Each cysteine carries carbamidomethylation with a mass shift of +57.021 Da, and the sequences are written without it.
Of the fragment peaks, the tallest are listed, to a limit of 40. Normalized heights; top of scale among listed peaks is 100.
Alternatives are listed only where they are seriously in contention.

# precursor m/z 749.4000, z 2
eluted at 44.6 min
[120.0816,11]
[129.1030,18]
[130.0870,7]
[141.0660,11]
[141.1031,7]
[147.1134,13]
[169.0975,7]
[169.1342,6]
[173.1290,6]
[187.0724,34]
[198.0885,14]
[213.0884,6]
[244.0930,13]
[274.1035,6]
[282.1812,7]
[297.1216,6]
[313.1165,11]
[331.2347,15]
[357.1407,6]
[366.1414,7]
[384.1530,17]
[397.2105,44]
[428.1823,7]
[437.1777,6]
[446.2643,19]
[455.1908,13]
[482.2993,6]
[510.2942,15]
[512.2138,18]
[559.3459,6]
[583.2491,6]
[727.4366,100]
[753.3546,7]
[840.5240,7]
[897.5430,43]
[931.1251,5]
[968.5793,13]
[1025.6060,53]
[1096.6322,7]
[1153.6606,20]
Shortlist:
1) ASGEGAGAGLPALDLAK: 99%
Formula: C64H108N18O23
Monoisotopic mass: 1496.7835 Da
Mass error: +1.3 ppm
Cleavages seen: 11 of 16
From protein: Putative hydrolase DDAH2 (DDAH2, O95865)
Protein positions: 24-40
Species: Homo sapiens
Residues whose order the peaks leave open: A1-E4, P11-A12, L15-A16
Matched peaks: 727.4366 [y7] | 1025.6060 [y11] | 397.2105 [PALD internal] | 897.5430 [y9] | 187.0724 [GE internal] | 1153.6606 [y13] | 446.2643 [y4] | 129.1030 [y1-18] | 512.2138 [b7-18] | 384.1530 [b5-18] | 331.2347 [y3] | 510.2942 [PALDL internal] | 198.0885 [b3-18] | 455.1908 [b6-18] | 244.0930 [GEG internal] | 147.1134 [y1] | 968.5793 [y10] | 141.0660 [b2-18] | 840.5240 [y8] | 169.0975 [PA internal] | 753.3546 [b10-18] | 282.1812 [LPA internal] | 141.1031 [PA-28 internal] | 1096.6322 [y12] | 130.0870 [y1-17] | 274.1035 [SGE internal] | 583.2491 [b8-18] | 559.3459 [y5]

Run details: The sample derives from Homo sapiens. Fragment ions were generated by HCD.